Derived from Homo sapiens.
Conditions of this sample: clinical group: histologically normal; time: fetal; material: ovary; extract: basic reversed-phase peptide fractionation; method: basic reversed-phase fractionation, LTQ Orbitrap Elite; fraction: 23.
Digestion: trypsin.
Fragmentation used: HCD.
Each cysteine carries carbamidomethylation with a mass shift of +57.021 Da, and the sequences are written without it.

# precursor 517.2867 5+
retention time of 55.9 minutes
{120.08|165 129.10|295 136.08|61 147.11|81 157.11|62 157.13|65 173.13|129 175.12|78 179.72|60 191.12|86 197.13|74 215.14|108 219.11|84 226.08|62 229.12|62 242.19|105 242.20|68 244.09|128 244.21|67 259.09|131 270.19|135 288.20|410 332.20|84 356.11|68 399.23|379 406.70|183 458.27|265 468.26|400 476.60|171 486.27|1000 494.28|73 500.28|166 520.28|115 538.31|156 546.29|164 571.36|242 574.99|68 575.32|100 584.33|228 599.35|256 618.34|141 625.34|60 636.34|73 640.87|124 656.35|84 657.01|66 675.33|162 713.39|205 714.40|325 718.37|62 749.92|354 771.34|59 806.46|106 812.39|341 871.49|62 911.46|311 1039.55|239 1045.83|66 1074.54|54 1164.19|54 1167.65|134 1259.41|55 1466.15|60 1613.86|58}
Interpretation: RIESLNEEIAFLKKVHEEEIR - 0.99
Modifications: none
Source protein: Desmin (DES, P17661)
Taxon: Homo sapiens
Peaks accounted for: {"imm. F": 120.08, "y1-H2O": 157.11, "y1": 175.12, "b3-H2O^2": 191.12, "AF internal": 219.11, "NE-H2O internal": 226.08, "LK internal": 242.19, "a2": 242.20, "NE internal": 244.09, "EE internal": 259.09, "b2": 270.19, "y2": 288.20, "IAF internal": 332.20, "b3": 399.23, "y6^2": 406.70, "a4": 458.27, "b4-H2O": 468.26, "y11^3": 476.60, "b4": 486.27, "y12^3": 500.28, "y8^2": 520.28, "y4": 546.29, "a5": 571.36, "y9-H2O^2": 575.32, "y9^2": 584.33, "b5": 599.35, "y10^2": 640.87, "y5": 675.33, "b6": 713.39, "y11^2": 714.40, "y12^2": 749.92, "y13^2": 806.46, "y6": 812.39, "y7": 911.46, "y8": 1039.55, "y9": 1167.65}